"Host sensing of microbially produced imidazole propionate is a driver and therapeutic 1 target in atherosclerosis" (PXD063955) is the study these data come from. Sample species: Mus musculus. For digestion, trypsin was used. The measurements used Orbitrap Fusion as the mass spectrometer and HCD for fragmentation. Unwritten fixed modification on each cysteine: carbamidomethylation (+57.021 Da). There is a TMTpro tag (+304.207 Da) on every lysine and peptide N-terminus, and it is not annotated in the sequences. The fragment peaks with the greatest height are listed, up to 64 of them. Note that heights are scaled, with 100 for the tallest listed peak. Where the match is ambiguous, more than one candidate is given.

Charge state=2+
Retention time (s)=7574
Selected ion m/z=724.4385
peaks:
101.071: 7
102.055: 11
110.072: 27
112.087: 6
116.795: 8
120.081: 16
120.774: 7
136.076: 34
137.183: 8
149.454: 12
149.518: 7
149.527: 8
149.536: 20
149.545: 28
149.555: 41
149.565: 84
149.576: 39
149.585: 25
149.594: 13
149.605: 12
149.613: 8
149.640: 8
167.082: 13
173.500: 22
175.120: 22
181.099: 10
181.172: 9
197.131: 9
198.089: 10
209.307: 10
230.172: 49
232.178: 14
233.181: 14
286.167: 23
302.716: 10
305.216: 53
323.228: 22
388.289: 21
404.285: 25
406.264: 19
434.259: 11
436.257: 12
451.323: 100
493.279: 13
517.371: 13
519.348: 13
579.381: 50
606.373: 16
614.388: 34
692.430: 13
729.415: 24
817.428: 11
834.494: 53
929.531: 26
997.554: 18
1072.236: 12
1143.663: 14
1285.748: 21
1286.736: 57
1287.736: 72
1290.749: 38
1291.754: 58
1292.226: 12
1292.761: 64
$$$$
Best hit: TISLDYK (99%)
Elemental formula: C54[13C]14H112N10[15N]4O19
Calculated mass: 1446.8579 Da
Precursor error: +3.1 ppm
Explained intensity: 24%
Taxon: Mus musculus
Order not shown by the fragments: S3-L4
Labelled peaks: imm. Y (136.076), intact tag (305.216), b1 (406.264), y1 (451.323), b2 (519.348), y2 (614.388), y3 (729.415), b5 (834.494), y5 (929.531), b6 (997.554)